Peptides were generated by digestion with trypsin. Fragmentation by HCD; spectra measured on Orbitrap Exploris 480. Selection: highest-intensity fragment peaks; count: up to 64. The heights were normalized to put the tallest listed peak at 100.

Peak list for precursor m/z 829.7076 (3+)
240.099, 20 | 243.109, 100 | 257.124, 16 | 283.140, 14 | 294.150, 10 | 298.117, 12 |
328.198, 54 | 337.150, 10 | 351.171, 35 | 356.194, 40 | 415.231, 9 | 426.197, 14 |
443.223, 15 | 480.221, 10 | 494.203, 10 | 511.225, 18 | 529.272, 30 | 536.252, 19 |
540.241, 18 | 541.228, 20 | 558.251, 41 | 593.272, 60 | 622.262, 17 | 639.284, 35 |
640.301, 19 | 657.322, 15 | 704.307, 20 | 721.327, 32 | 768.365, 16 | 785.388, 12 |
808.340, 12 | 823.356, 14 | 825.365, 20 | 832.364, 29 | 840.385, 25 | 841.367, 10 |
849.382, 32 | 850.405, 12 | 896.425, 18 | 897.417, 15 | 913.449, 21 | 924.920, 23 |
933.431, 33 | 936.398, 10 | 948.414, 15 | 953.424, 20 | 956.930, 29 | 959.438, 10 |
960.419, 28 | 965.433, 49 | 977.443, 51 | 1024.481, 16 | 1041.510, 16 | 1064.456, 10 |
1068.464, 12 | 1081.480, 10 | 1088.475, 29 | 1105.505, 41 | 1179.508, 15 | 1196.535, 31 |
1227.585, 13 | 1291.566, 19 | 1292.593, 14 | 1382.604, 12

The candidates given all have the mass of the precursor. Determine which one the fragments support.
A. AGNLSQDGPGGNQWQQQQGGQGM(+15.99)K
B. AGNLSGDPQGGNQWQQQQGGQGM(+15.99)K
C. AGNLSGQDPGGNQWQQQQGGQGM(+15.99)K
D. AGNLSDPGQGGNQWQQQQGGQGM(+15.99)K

Option D, AGNLSDPGQGGNQWQQQQGGQGM(+15.99)K.

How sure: 99%
Ions assigned: 243.109 b3+; 593.272 y6+; 328.198 a4+; 977.443 y9+; 965.433 y18++; 558.251 b6+; 1105.505 y10+; 356.194 b4+; 351.171 y3+; 933.431 y18-CH4SO++; 849.382 y8+; 721.327 y7+; 1196.535 b13+; 529.272 y6-CH4SO+; 1088.475 y10-NH3+; 956.930 y18-NH3++; 832.364 y8-NH3+; 960.419 y9-NH3+; 840.385 b9+; 913.449 y9-CH4SO+; 704.307 y7-NH3+; 541.228 b6-NH3+; 536.252 y5+; 1291.566 y11+; 511.225 internal PGQGGN; 540.241 b6-H2O+; 1041.510 y10-CH4SO+; 257.124 internal QQ; 443.223 b5+; 1179.508 b13-NH3+; 897.417 b10+; 823.356 b9-NH3+; 283.140 internal PGQ; 426.197 b5-NH3+; 1227.585 y11-CH4SO+; 1382.604 b14+; 785.388 y8-CH4SO+; 1068.464 b12+; 294.150 y2+; 415.231 a5+